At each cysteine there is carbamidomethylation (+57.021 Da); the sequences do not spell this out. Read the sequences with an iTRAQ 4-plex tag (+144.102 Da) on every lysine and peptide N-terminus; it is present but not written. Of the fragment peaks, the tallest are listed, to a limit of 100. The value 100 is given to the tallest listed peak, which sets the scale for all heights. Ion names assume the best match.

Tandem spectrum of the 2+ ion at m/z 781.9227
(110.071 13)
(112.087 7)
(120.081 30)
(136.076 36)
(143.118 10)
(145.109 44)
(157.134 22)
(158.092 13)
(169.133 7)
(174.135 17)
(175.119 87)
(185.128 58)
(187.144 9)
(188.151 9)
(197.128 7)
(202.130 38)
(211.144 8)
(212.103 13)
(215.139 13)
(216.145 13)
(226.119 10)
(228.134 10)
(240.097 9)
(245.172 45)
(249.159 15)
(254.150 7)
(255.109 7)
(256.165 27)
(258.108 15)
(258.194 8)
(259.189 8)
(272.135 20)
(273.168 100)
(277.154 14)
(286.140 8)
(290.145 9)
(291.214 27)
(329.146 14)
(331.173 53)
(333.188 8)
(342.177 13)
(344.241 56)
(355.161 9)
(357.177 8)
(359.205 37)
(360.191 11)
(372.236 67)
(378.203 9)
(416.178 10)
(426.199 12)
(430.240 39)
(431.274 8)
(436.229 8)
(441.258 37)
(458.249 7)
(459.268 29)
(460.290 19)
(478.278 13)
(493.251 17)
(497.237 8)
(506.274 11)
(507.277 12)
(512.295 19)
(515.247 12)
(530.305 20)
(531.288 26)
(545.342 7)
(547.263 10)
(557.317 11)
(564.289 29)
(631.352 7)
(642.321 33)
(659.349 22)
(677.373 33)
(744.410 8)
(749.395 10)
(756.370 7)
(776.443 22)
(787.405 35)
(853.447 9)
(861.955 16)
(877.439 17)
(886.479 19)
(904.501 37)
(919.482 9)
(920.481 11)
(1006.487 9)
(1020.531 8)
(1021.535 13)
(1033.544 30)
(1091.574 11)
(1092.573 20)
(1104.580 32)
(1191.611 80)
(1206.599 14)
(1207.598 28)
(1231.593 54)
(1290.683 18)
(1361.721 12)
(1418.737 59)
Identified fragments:
175.119  y1
436.229  y3
493.251  y4
564.289  y5
677.373  y6
776.443  y7
904.501  y8
1033.544  y9
1104.580  y10
1191.611  y11
1290.683  y12
1361.721  y13
202.130  b1
273.168  b2
372.236  b3
459.268  b4
530.305  b5
659.349  b6
787.405  b7
886.479  b8
158.092  y1-NH3
272.135  y2-NH3
547.263  y5-NH3
441.258  b4-H2O
512.295  b5-H2O
174.135  a1
245.172  a2
344.241  a3
431.274  a4
631.352  a6
157.134  internal IA-CO
185.128  internal IA
228.134  internal QV
240.097  internal EQ-H2O
258.108  internal EQ
329.146  internal AEQ
357.177  internal EQV
416.178  internal SAEQ
112.087  imm. R-NH3
120.081  imm. F
145.109  intact tag
Peptide candidates:
1. GAVSAEQVIAGFNR - 0.99
PTMs: only the fixed ones; Monoisotopic mass: 1561.8334 Da; Error: -1.7 ppm; Intensity explained: 56%; Bonds covered: 12 of 13; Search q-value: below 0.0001; Protein match: Prefoldin subunit 2 (Pfdn2, O70591); Location: 19-32; Order taken from the database: F12-N13

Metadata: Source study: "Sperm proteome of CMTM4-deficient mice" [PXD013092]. The sample was obtained from Mus musculus. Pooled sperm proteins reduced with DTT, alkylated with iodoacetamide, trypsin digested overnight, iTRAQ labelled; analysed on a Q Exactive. Conditions of this sample: material: sperm; itraq mix: Cmtm4 knockout and wild type. Proteins were cut into peptides with trypsin. The data come from Q Exactive.